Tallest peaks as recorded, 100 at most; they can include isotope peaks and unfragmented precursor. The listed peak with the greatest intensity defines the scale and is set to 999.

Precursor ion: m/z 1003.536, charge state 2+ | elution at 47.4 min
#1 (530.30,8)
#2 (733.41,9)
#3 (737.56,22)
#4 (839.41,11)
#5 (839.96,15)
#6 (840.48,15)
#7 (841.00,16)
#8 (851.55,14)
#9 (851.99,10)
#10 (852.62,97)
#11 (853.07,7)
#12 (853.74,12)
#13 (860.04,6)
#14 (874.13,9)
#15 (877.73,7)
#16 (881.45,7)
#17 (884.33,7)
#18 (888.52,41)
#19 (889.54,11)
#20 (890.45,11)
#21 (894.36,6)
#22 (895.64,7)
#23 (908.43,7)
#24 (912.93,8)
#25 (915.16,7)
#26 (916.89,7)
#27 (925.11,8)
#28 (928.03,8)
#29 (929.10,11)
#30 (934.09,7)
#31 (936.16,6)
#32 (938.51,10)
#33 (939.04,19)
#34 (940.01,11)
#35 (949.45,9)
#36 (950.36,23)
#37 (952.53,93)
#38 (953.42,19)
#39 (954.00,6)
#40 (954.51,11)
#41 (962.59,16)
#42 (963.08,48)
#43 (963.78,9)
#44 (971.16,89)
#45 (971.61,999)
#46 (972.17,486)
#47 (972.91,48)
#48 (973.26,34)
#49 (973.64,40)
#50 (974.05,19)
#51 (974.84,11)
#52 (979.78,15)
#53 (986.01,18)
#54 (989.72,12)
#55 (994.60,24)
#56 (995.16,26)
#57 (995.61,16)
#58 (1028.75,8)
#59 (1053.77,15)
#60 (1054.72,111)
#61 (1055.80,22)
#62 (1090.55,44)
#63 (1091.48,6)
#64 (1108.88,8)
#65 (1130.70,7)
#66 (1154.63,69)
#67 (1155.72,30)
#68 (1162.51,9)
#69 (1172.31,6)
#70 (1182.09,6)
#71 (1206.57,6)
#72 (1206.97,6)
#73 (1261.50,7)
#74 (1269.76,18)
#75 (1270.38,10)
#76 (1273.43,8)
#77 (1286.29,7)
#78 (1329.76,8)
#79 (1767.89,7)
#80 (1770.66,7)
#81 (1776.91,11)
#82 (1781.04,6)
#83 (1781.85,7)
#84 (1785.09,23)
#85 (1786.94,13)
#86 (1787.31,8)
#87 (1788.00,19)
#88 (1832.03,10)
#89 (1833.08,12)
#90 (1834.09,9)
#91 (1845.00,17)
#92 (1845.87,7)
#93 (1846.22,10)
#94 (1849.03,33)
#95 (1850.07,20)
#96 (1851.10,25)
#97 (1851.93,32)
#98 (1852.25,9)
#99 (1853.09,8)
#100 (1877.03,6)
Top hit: (tmtpro)-K(tmtpro)DSDFQM(ox)NQLR (0.90)
Modifications: a TMTpro tag on the N-terminus, a TMTpro tag on K1 and oxidation on M7
Elemental formula: C73[13C]14H142N20[15N]4O27S
Explained intensity: 15%
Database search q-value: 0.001
Observed mass: 2005.057 Da
Order not shown by the fragments: S3-D4, F5-R11
Fragment ions:
737.56: b1
852.62: b2
952.53: y7
953.42: y7 isotope
994.60: precursor-H2O++
1054.72: b4
1055.80: b4 isotope
1154.63: y9
1155.72: y9 isotope

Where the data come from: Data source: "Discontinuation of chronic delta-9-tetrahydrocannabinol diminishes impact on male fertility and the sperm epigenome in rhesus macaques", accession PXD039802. Species sampled: Macaca mulatta. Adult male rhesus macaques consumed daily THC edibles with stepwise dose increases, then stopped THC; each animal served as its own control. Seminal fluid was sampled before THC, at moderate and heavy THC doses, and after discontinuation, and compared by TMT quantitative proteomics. Recorded for this sample: run type: fraction series; material: seminal fluid; mixed conditions: pre-THC, moderate THC, heavy THC and post-discontinuation samples plus pooled reference. The protease here was trypsin. The measurements were made on Orbitrap Fusion. MS2 resolution: low (0.5 m/z tolerance).